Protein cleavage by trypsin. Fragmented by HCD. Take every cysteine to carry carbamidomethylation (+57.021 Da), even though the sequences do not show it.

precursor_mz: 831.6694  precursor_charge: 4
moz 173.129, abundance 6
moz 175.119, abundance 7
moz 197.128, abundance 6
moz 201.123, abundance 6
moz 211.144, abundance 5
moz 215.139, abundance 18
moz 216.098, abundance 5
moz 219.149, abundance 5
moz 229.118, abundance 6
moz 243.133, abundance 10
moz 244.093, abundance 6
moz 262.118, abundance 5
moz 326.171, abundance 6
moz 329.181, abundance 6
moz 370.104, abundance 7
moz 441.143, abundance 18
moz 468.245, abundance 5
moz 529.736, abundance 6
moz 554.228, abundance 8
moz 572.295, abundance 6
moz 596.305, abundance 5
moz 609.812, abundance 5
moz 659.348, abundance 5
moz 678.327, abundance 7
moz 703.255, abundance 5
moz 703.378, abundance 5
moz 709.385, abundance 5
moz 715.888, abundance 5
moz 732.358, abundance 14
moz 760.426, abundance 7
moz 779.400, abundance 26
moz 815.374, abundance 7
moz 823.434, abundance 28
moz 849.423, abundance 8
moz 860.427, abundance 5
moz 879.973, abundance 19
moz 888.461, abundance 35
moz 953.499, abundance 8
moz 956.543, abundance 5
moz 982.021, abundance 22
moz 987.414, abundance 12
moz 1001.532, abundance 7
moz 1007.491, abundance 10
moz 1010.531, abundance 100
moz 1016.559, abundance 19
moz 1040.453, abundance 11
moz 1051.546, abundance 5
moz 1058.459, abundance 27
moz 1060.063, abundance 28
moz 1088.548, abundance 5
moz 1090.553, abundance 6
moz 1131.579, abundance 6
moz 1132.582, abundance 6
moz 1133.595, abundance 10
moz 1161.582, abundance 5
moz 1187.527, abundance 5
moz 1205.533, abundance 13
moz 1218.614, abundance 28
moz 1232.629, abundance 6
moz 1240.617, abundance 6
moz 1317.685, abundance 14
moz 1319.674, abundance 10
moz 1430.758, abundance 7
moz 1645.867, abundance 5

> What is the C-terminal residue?
Arginine [R].

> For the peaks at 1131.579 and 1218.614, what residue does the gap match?
Gap 87.035: serine (S), residue mass 87.032.

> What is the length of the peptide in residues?
Residues: 31.

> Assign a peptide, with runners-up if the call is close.
1. EIIDTN(+0.98)GAGDAFVGGFLSQLVSDKPLTECIR	99%

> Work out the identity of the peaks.
ion	m/z
int. LS-28	173.129
y1	175.119
int. LS	201.123
int. PL	211.144
a2	215.139
int. SQ	216.098
int. ID	229.118
b2	243.133
int. N(+0.98)GA	244.093
int. GGF	262.118
int. LSQ	329.181
b5	572.295
y10^2	609.812
y11^2	659.348
y5	678.327
y12^2	715.888
b8	815.374
y14^2	823.434
y15^2	879.973
y7	888.461
y16^2	953.499
y17^2	982.021
b10	987.414
y18-18^2	1001.532
y18^2	1010.531
y8	1016.559
b11-18	1040.453
y19-17^2	1051.546
b11	1058.459
y19^2	1060.063
y9	1131.579
y9 isotope	1132.582
y20^2	1133.595
b12-18	1187.527
b12	1205.533
y10	1218.614
y11	1317.685
y12	1430.758
y14	1645.867

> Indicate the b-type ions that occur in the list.
b2, b5, b8, b10, b11 and b12.